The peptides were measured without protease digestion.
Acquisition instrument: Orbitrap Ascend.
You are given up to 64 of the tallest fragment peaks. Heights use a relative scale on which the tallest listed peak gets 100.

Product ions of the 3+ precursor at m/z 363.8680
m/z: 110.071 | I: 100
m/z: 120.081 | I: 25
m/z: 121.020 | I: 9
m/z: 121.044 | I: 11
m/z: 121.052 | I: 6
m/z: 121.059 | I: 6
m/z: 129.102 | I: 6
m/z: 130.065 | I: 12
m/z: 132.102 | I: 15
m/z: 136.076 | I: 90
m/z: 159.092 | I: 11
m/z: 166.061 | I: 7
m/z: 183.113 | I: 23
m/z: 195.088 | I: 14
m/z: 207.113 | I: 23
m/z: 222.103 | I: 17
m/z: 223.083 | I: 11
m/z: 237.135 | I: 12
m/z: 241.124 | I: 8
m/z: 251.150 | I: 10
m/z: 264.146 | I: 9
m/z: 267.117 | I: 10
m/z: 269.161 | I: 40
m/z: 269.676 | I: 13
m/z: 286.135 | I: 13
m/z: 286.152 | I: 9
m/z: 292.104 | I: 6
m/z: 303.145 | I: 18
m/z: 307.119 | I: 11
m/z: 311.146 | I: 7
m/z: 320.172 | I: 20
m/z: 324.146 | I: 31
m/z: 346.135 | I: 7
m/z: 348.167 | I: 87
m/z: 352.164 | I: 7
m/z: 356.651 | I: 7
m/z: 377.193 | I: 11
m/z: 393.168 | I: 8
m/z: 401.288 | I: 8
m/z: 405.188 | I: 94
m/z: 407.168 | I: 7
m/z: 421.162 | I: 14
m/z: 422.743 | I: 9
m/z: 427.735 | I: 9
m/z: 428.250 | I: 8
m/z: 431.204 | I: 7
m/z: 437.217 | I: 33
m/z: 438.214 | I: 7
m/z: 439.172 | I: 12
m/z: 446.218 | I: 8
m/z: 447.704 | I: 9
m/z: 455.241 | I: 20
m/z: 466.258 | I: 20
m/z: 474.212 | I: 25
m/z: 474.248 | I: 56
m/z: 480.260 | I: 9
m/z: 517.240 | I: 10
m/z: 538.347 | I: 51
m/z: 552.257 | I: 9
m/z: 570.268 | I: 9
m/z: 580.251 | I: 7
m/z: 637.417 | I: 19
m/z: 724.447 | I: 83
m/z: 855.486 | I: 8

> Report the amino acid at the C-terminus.
Residue: leucine or isoleucine (L/I).

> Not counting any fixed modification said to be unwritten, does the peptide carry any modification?
No, none.

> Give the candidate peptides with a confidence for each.
* AYMSVHRLL (0.99)

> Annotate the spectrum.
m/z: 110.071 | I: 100 immonium H
m/z: 120.081 | I: 25 ?
m/z: 121.020 | I: 9 ?
m/z: 121.044 | I: 11 ?
m/z: 121.052 | I: 6 ?
m/z: 121.059 | I: 6 ?
m/z: 129.102 | I: 6 ?
m/z: 130.065 | I: 12 ?
m/z: 132.102 | I: 15 y1
m/z: 136.076 | I: 90 immonium Y
m/z: 159.092 | I: 11 ?
m/z: 166.061 | I: 7 ?
m/z: 183.113 | I: 23 ?
m/z: 195.088 | I: 14 ?
m/z: 207.113 | I: 23 a2
m/z: 222.103 | I: 17 ?
m/z: 223.083 | I: 11 ?
m/z: 237.135 | I: 12 ?
m/z: 241.124 | I: 8 ?
m/z: 251.150 | I: 10 ?
m/z: 264.146 | I: 9 ?
m/z: 267.117 | I: 10 ?
m/z: 269.161 | I: 40 ?
m/z: 269.676 | I: 13 y4 2+
m/z: 286.135 | I: 13 ?
m/z: 286.152 | I: 9 ?
m/z: 292.104 | I: 6 ?
m/z: 303.145 | I: 18 ?
m/z: 307.119 | I: 11 ?
m/z: 311.146 | I: 7 ?
m/z: 320.172 | I: 20 ?
m/z: 324.146 | I: 31 ?
m/z: 346.135 | I: 7 ?
m/z: 348.167 | I: 87 ?
m/z: 352.164 | I: 7 ?
m/z: 356.651 | I: 7 ?
m/z: 377.193 | I: 11 ?
m/z: 393.168 | I: 8 ?
m/z: 401.288 | I: 8 y3
m/z: 405.188 | I: 94 ?
m/z: 407.168 | I: 7 ?
m/z: 421.162 | I: 14 ?
m/z: 422.743 | I: 9 ?
m/z: 427.735 | I: 9 ?
m/z: 428.250 | I: 8 y7 2+
m/z: 431.204 | I: 7 ?
m/z: 437.217 | I: 33 ?
m/z: 438.214 | I: 7 ?
m/z: 439.172 | I: 12 ?
m/z: 446.218 | I: 8 ?
m/z: 447.704 | I: 9 ?
m/z: 455.241 | I: 20 ?
m/z: 466.258 | I: 20 ?
m/z: 474.212 | I: 25 ?
m/z: 474.248 | I: 56 ?
m/z: 480.260 | I: 9 ?
m/z: 517.240 | I: 10 ?
m/z: 538.347 | I: 51 y4
m/z: 552.257 | I: 9 b5
m/z: 570.268 | I: 9 ?
m/z: 580.251 | I: 7 ?
m/z: 637.417 | I: 19 y5
m/z: 724.447 | I: 83 y6
m/z: 855.486 | I: 8 y7